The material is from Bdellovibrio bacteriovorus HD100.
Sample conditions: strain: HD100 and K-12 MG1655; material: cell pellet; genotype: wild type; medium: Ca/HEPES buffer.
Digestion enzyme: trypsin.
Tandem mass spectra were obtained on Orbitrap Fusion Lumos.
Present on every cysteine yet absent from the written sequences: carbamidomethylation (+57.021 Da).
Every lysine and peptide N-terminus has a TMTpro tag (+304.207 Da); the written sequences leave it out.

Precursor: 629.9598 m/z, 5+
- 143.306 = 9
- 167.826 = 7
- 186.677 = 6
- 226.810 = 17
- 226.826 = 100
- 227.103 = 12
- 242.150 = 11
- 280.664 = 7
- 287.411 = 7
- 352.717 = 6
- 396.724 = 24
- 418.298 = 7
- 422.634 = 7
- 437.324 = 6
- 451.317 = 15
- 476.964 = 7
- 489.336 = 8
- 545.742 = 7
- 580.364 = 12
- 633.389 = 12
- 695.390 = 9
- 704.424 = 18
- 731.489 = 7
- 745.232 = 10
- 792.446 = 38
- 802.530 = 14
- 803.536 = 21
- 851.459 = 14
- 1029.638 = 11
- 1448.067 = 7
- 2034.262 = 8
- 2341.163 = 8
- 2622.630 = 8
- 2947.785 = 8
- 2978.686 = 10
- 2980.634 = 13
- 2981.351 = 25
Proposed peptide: IASGAM[Oxidation]LGADQPVILQLLEIPDEK (fairly high, 90%)
Mods: oxidation on M6; Bonds covered: 9 of 23; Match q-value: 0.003; Protein's organism: Bdellovibrio bacteriovorus; Neutral mass: 3144.763 Da
Assignments:
m/z 242.150: LGA internal
m/z 396.724: y4^2
m/z 418.298: b1
m/z 451.317: y1
m/z 489.336: b2
m/z 580.364: y2
m/z 633.389: b4
m/z 695.390: y3
m/z 704.424: b5
m/z 792.446: y4
m/z 851.459: b6